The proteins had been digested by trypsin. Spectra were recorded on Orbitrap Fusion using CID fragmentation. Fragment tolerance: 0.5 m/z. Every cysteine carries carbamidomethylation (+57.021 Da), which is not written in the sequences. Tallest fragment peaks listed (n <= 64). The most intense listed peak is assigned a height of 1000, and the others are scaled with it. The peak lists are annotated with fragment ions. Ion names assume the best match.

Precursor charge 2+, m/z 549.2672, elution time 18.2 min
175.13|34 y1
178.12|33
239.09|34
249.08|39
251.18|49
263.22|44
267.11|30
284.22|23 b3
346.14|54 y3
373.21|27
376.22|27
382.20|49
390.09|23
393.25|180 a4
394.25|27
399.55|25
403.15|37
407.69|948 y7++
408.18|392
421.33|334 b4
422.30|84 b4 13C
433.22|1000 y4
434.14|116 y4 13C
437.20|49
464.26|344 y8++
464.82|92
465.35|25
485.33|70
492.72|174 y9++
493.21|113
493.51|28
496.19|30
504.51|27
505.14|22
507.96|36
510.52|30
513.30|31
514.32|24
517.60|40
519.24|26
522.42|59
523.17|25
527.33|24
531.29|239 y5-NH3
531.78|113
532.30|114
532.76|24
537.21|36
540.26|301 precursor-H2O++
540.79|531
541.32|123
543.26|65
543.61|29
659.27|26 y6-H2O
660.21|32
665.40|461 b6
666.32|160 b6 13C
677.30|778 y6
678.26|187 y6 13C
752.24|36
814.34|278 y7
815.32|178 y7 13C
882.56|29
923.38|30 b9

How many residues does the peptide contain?
It contains 10 residues.

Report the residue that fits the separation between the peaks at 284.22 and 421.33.
Peak-to-peak difference 137.11; matches histidine (H), residue mass 137.06.

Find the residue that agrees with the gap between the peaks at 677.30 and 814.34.
gap=137.04; residue=histidine (H); residue mass=137.06

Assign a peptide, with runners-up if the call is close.
LGIHEDSGNR - 0.99

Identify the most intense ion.
m/z 433.22 is labelled y4, which refers to the last 4 residues (SGNR), charge 1+.